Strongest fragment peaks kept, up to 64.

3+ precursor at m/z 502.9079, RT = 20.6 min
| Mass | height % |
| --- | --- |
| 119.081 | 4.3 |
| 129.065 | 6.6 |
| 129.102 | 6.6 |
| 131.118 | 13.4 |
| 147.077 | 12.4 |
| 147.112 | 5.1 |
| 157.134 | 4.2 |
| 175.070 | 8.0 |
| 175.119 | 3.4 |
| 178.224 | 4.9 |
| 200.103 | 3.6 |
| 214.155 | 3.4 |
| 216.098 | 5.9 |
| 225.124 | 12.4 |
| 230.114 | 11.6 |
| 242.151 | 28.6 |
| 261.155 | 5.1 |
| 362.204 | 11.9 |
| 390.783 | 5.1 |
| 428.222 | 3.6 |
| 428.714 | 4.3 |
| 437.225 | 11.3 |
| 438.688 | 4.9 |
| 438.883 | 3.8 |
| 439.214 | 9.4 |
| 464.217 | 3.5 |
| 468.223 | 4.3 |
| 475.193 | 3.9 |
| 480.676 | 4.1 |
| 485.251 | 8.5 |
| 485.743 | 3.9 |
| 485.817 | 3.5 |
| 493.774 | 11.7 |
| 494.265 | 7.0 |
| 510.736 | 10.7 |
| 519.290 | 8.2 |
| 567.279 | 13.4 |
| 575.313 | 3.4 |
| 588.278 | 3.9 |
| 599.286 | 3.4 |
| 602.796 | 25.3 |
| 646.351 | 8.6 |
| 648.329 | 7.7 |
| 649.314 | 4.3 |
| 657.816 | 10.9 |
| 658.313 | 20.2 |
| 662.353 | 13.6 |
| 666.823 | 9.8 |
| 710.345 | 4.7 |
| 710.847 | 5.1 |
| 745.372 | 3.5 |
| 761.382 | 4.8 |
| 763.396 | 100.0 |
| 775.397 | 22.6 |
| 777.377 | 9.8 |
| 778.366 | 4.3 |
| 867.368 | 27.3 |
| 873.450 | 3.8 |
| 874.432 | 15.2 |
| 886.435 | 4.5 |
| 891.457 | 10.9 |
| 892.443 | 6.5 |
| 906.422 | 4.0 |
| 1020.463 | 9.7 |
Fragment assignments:
147.112: y(1) +K
519.290: y(4) +SER
648.329: y(5) +E
777.377: y(6) +E
906.422: y(7) +E
1020.463: y(8) +N
510.736: y(8)^2+
567.279: y(9)^2+ +L
602.796: y(10)^2+ +A
666.823: y(11)^2+ +Q
710.345: y(12)^2+ +S
175.070: b(2) +SS
129.102: y(1)-18
657.816: y(11)-18^2+
658.313: y(11)-17^2+
147.077: a(2)
710.847: y(12)^2+ iso1
Top candidate: SSQALNEEESERK (prob. 99%)
Formula: C59H99N19O27
Precursor error: +4.0 ppm
Bond coverage: 10 of 12
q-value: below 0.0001
Protein's organism: Mus musculus
Neutral mass: 1505.702 Da
Order not fixed by the main ion series: S10-R12

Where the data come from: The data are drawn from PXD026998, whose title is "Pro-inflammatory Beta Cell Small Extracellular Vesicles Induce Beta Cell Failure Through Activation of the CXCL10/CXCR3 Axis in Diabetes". This one is from Mus musculus. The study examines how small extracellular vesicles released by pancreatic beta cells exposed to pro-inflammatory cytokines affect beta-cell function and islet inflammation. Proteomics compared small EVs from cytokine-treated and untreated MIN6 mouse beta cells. Conditions of this sample: strain: MIN6; material: small extracellular vesicles from beta cells. Proteins were cut into peptides with trypsin. The mass spectrometer used was Orbitrap Fusion Lumos, with HCD as the fragmentation method.